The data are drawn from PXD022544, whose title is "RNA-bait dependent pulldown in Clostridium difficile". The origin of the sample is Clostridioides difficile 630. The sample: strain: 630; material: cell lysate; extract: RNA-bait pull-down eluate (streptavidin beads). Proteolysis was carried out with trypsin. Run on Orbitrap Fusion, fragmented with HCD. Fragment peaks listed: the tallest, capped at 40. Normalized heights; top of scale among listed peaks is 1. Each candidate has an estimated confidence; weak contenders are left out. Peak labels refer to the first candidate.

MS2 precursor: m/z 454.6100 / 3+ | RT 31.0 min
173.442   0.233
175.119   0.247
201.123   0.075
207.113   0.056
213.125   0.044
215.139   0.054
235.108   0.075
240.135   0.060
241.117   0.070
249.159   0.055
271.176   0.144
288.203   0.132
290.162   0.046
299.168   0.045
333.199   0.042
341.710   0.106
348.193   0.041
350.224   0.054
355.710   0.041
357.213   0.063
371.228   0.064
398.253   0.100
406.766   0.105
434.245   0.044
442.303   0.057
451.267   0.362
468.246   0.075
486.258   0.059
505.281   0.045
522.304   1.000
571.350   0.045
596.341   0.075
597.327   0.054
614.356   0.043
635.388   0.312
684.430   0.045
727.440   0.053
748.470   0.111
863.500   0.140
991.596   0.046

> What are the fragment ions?
mz,ion
175.119,y(1)
207.113,AY-CO internal
235.108,AY internal
240.135,b(2)-H2O
241.117,b(2)-NH3
271.176,y(2)-NH3
288.203,y(2)
299.168,b(5)-NH3 2+
348.193,LAY internal
355.710,b(6)-NH3 2+
357.213,IKD internal
371.228,b(3)
434.245,y(3)-NH3
451.267,y(3)
486.258,EIKD internal
505.281,y(4)-NH3
522.304,y(4)
596.341,b(5)-H2O
597.327,b(5)-NH3
614.356,b(5)
635.388,y(5)
727.440,b(6)
748.470,y(6)
863.500,y(7)
991.596,y(8)

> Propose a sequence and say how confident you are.
KEIKDLLAYLR - almost certain, 99%